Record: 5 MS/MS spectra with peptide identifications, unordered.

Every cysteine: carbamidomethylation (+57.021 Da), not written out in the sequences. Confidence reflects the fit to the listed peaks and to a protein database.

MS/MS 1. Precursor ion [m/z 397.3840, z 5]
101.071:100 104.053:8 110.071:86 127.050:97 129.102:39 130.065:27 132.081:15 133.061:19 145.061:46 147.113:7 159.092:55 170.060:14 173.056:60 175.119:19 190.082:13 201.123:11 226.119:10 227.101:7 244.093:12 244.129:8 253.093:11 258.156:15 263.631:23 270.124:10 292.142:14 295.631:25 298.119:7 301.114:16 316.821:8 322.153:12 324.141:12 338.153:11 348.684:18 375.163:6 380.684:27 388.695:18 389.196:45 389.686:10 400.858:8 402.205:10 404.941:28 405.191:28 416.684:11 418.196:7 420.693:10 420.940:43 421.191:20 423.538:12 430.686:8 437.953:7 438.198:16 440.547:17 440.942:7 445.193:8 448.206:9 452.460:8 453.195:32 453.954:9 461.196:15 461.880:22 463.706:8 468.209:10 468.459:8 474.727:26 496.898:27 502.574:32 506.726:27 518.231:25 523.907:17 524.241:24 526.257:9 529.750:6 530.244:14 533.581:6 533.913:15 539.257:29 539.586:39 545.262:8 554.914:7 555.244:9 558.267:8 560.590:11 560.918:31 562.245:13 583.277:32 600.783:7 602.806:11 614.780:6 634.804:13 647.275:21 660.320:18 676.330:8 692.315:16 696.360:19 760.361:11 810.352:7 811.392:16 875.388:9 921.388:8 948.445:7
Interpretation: IGDQWDKQHDLGHMM[Oxidation]R - very likely, 85%; IGDQWDKQHDLGHM[Oxidation]MR - long shot, 15%
PTMs: oxidation on M15; Monoisotopic mass: 1981.8887 Da; Organism: Mus musculus
Ion assignments, taking the likeliest candidate:
immonium Q: 101.07
immonium M: 104.05
immonium H: 110.07
immonium W: 159.09
y1: 175.12
y3(2+): 227.10
y2-CH4SO: 258.16
y4-CH4SO(2+): 263.63
y5-CH4SO(2+): 292.14
y4(2+): 295.63
int(GDQ): 301.11
y2: 322.15
y5(2+): 324.14
y8(3+): 338.15
y6-CH4SO(2+): 348.68
y6(2+): 380.68
y3-CH4SO: 389.20
y10(3+): 423.54
y7(2+): 438.20
y3: 453.20
y11(3+): 461.88
y8-CH4SO(2+): 474.73
y8(2+): 506.73
y12(3+): 523.91
y12(3+) 13C: 524.24
y4-CH4SO: 526.26
int(QWDK): 558.27
y9-NH3(2+): 562.25
y5-CH4SO: 583.28
y10-CH4SO(2+): 602.81
y10(2+): 634.80
y5: 647.28
y11-CH4SO(2+): 660.32
y11(2+): 692.32
y6-CH4SO: 696.36
y6: 760.36
y7-CH4SO: 811.39
y7: 875.39
y8-CH4SO: 948.45

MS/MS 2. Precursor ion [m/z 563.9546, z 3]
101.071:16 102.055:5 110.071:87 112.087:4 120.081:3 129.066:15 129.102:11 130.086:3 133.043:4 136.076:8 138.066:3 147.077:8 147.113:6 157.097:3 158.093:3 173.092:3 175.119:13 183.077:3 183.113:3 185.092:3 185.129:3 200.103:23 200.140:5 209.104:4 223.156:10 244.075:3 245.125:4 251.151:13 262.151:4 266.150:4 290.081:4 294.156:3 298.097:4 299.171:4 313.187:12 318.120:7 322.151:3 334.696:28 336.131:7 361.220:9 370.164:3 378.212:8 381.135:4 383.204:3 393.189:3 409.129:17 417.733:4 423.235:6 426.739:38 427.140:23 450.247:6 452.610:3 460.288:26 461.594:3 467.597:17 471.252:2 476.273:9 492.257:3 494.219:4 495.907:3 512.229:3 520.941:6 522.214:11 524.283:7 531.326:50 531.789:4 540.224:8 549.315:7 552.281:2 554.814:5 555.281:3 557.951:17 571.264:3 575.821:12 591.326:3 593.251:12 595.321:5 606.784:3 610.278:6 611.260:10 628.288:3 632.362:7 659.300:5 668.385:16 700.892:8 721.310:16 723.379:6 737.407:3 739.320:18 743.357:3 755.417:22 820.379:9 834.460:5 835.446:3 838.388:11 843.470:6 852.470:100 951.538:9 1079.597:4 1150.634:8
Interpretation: ECHLAQVPSHAVVSR - near certain, 99%
PTMs: only the fixed ones; Monoisotopic mass: 1688.8417 Da; Organism: Mus musculus
Ion assignments:
immonium Q: 101.07
a1: 102.06
immonium H: 110.07
immonium R-NH3: 112.09
immonium C(cam): 133.04
int(PS-CO): 157.10
y1-NH3: 158.09
y1: 175.12
int(PS): 185.09
int(LA): 185.13
int(AQ): 200.10
int(HA): 209.10
int(HL-CO): 223.16
y2-NH3: 245.13
int(HL): 251.15
y2: 262.15
b2: 290.08
int(CH): 298.10
int(AQV): 299.17
int(LAQ): 313.19
int(PSH): 322.15
y6(2+): 334.70
y3: 361.22
b6(2+): 370.16
y7(2+): 378.21
int(PSHA): 393.19
b3-H2O: 409.13
y8-H2O(2+): 417.73
y8(2+): 426.74
b3: 427.14
int(HLAQ): 450.25
y4: 460.29
y13(3+): 467.60
y9(2+): 476.27
int(PSHAV): 492.26
a4: 512.23
y14(3+): 520.94
b4-H2O: 522.21
y5: 531.33
y10-NH3(2+): 531.79
b4: 540.22
p-H2O(3+): 557.95
b10-H2O(2+): 571.26
y11(2+): 575.82
int(PSHAVV): 591.33
b5-H2O: 593.25
b11-H2O(2+): 606.78
b5: 611.26
y12(2+): 632.36
y6: 668.39
y13(2+): 700.89
b6-H2O: 721.31
y7-H2O: 737.41
b6: 739.32
y7: 755.42
b7-H2O: 820.38
y8-H2O: 834.46
y8-NH3: 835.45
b7: 838.39
y8: 852.47
y9: 951.54
y10: 1079.60
y11: 1150.63

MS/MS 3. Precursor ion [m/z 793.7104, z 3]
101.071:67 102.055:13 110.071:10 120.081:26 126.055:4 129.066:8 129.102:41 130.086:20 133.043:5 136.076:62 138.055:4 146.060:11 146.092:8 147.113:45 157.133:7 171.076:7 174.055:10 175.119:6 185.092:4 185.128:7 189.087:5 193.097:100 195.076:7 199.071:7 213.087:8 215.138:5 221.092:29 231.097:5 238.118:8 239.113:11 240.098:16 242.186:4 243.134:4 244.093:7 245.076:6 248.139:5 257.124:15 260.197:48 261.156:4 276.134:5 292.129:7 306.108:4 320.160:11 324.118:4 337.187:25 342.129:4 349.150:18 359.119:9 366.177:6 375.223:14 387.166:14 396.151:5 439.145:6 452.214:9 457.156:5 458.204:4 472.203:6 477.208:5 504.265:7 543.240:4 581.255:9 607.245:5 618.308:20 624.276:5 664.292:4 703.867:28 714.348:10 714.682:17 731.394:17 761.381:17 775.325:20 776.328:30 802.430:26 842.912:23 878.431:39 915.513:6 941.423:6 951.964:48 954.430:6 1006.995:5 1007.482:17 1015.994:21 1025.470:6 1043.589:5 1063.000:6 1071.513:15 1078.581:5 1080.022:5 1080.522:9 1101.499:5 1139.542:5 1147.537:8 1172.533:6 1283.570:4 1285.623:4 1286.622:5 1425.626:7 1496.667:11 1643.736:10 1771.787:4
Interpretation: GYQQFAYDGRDYIALNEDLK - near certain, 99%
PTMs: none; Monoisotopic mass: 2378.1179 Da
Ion assignments:
immonium Q: 101.07
immonium E: 102.06
immonium F: 120.08
y1-H2O: 129.10
y1-NH3: 130.09
immonium Y: 136.08
y1: 147.11
int(IA-CO): 157.13
int(IA): 185.13
a2: 193.10
b2: 221.09
y2-H2O: 242.19
int(NE): 244.09
int(ED): 245.08
int(QF-CO): 248.14
int(QQ): 257.12
y2: 260.20
int(QF): 276.13
int(YQ): 292.13
b3: 349.15
int(NED): 359.12
y3: 375.22
int(LNED): 472.20
b4: 477.21
y4: 504.27
b5-NH3: 607.25
y5: 618.31
b5: 624.28
y12(2+): 703.87
y6: 731.39
y13(2+): 761.38
y7: 802.43
y14(2+): 842.91
y15(2+): 878.43
y8: 915.51
y16(2+): 951.96
y17-H2O(2+): 1007.00
y17-NH3(2+): 1007.48
y17(2+): 1015.99
y18-NH3(2+): 1071.51
y9: 1078.58
y18(2+): 1080.02
y18(2+) 13C: 1080.52

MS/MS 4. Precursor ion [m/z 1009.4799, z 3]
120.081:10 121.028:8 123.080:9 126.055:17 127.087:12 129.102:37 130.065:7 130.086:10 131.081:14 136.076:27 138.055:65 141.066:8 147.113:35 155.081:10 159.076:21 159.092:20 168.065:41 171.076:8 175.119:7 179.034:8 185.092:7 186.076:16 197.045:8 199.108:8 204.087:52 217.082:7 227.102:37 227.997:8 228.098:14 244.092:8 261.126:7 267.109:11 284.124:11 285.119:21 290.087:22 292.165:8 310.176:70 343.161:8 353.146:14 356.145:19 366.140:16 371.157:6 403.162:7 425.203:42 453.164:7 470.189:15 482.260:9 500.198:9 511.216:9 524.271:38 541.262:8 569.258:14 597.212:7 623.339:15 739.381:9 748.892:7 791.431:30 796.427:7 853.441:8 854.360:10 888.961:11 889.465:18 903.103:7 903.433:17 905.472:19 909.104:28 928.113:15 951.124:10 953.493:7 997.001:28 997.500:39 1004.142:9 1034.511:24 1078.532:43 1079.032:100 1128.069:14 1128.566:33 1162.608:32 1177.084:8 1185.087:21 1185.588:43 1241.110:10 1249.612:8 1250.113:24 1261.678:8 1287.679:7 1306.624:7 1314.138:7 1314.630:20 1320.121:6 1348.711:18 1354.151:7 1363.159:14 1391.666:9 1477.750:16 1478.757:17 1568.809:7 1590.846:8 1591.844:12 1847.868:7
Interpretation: GTSGPEENVYSEWLESVKENPAVVDYK - near certain, 99%
PTMs: none; Monoisotopic mass: 3025.4193 Da; Organism: Mus musculus
Ion assignments:
y1-H2O: 129.10
y1-NH3: 130.09
a2: 131.08
immonium Y: 136.08
b2-H2O: 141.07
y1: 147.11
b2: 159.08
immonium W: 159.09
b3-H2O: 228.10
int(GPE): 284.12
b4-H2O: 285.12
y2-H2O: 292.17
y2: 310.18
int(ENV): 343.16
int(PEE): 356.15
int(SGPE): 371.16
int(SEW): 403.16
y3: 425.20
int(PEEN): 470.19
int(PAVVD): 482.26
b6-H2O: 511.22
y4: 524.27
int(PEENV): 569.26
y5: 623.34
y13(2+): 739.38
y7: 791.43
b9-NH3: 854.36
y15(2+): 888.96
y15(2+) 13C: 889.47
y8: 905.47
y17(2+): 997.00
y17(2+) 13C: 997.50
y9: 1034.51
y18(2+): 1078.53
y18(2+) 13C: 1079.03
y19(2+): 1128.07
y19(2+) 13C: 1128.57
y10: 1162.61
y20(2+): 1185.09
y20(2+) 13C: 1185.59
y21(2+): 1249.61
y11: 1261.68
y22(2+): 1314.14
y22(2+) 13C: 1314.63
y12: 1348.71
y23-NH3(2+): 1354.15
y13: 1477.75
y13 13C: 1478.76
y14: 1590.85
y14 13C: 1591.84

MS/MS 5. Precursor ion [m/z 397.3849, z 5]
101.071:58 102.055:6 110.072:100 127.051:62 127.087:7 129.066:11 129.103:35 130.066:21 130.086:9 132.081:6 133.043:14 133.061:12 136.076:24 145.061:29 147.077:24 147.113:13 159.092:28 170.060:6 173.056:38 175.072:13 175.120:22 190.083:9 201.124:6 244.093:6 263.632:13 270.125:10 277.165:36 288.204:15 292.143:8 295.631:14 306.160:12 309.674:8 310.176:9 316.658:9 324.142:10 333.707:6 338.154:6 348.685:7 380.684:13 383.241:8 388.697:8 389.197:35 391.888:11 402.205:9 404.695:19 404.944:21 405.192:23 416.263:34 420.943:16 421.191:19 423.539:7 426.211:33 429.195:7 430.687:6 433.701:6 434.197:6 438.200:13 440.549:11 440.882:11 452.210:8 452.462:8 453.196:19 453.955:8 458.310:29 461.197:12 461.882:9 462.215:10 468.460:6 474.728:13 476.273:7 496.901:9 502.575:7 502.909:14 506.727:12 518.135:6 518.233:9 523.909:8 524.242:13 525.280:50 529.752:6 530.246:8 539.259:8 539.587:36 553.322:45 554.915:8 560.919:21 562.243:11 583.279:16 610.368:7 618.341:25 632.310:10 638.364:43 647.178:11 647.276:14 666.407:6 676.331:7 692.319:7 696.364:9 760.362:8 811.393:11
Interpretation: IGDQWDKQHDLGHM[Oxidation]MR - very likely, 90%; IGDQWDKQHDLGHMM[Oxidation]R - long shot, 5%
PTMs: oxidation on M14; Monoisotopic mass: 1981.8887 Da; Organism: Mus musculus
Ion assignments, taking the likeliest candidate:
immonium Q: 101.07
immonium H: 110.07
immonium W: 159.09
y1: 175.12
y4-CH4SO(2+): 263.63
y5-CH4SO(2+): 292.14
y4(2+): 295.63
y2: 306.16
y5(2+): 324.14
y8(3+): 338.15
y6-CH4SO(2+): 348.69
y6(2+): 380.68
y3-CH4SO: 389.20
y10(3+): 423.54
y7-H2O(2+): 429.20
y7(2+): 438.20
y3: 453.20
y11(3+): 461.88
y11(3+) 13C: 462.22
y8-CH4SO(2+): 474.73
y8(2+): 506.73
y12(3+): 523.91
y12(3+) 13C: 524.24
y9-NH3(2+): 562.24
y5-CH4SO: 583.28
y5: 647.28
y11(2+): 692.32
y6-CH4SO: 696.36
y6: 760.36
y7-CH4SO: 811.39

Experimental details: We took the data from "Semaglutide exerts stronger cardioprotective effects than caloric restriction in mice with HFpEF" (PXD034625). Organism of origin: Mus musculus. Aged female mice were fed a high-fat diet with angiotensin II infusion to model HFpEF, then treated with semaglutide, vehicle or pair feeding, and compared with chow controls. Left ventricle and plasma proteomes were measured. Protein digestion was performed with trypsin. Precursor fragmentation: HCD.